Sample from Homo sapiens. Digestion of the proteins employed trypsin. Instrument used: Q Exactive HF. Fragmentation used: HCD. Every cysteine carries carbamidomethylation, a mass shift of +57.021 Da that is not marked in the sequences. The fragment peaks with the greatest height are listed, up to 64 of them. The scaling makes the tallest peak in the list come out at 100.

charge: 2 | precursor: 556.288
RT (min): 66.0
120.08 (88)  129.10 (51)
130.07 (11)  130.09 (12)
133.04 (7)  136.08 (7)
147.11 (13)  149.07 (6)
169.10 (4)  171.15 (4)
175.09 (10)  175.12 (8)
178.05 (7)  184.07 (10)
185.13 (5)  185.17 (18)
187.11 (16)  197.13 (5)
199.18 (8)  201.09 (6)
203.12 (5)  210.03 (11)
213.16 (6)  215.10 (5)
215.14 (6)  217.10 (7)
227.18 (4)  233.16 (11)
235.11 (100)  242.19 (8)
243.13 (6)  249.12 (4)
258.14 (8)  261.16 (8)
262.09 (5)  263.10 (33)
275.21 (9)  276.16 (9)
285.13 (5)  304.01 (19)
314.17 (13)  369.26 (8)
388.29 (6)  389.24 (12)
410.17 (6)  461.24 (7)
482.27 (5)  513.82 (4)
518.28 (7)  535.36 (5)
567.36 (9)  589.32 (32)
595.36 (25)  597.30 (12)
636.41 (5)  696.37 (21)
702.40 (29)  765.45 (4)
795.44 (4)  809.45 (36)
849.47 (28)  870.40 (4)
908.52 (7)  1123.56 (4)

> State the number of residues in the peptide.
9 residues in total.

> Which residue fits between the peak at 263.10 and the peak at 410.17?
A gap of 147.07 fits phenylalanine (F), residue mass 147.07.

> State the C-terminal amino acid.
K = lysine.

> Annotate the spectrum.
a2 = 235.11, immonium F = 120.08, y1-H2O = 129.10, b2 = 263.10, y5 = 589.32, y6 = 702.40, y7 = 849.47, internal LAE = 314.17, y1 = 147.11, y3 = 389.24, y1-NH3 = 130.09, internal FL-CO = 233.16, y2 = 276.16, y2-H2O = 258.14, internal FL = 261.16, y4 = 518.28, internal FLAE = 461.24, b3 = 410.17, internal AE = 201.09, internal EL = 243.13, internal EL-CO = 215.14, internal LA = 185.13

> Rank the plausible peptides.
DFFLAELEK (prob. 0.99)
Probably co-isolated: LVRPEVDVMCTAFHDNEETFLKK [z=5] - b2 = 213.16, y2 = 275.21, b3 = 369.26, y3 = 388.29, y4 = 535.36, b5 = 595.36, y5 = 636.41, y6 = 765.45, b7 = 809.45, b8 = 908.52, y9 = 1123.56